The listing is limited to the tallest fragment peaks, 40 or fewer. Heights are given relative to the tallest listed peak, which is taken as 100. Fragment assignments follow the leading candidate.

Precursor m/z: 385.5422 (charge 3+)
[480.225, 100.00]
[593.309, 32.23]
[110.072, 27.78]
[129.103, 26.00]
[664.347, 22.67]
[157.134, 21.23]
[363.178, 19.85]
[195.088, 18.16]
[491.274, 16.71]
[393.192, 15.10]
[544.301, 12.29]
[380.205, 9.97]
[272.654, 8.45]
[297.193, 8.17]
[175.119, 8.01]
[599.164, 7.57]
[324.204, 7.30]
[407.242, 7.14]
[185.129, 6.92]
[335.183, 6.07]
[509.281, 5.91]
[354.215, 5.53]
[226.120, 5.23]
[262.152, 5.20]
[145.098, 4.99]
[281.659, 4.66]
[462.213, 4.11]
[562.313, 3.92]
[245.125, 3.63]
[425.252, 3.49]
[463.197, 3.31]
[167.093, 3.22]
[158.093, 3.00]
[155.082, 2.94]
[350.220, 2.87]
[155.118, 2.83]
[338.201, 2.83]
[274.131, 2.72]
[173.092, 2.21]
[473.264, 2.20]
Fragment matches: 175.119 [y1]; 262.152 [y2]; 393.192 [y3]; 480.225 [y4]; 593.309 [y5]; 664.347 [y6]; 509.281 [y10++]; 195.088 [b2]; 363.178 [b4]; 491.274 [b5]; 562.313 [b6]; 281.659 [b6++]; 338.201 [b7++]; 158.093 [y1-NH3]; 245.125 [y2-NH3]; 462.213 [y4-H2O]; 463.197 [y4-NH3]; 274.131 [b3-H2O]; 473.264 [b5-H2O]; 544.301 [b6-H2O]; 272.654 [b6-H2O++]; 167.093 [a2]; 335.183 [a4]; 155.082 [internal-GP]; 157.134 [internal-AI-CO]; 185.129 [internal-AI]; 226.120 [internal-GPA]; 297.193 [internal-PAK]; 354.215 [internal-GPAK]; 110.072 [H immonium]
Sequences that fit:
1. HGPAKAISMSR, 99%
Modified residues: none
Precursor mass error: +1.9 ppm
Intensity explained: 84%
Cleavages seen: 9 of 10
From protein: Tyrosine-protein phosphatase non-receptor type 14 (PTPN14, Q15678)
Taxon: Homo sapiens
Order taken from the database: P3-A4

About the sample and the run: Species of origin: Homo sapiens. Proteolytic enzyme: trypsin. Fragmentation used: HCD.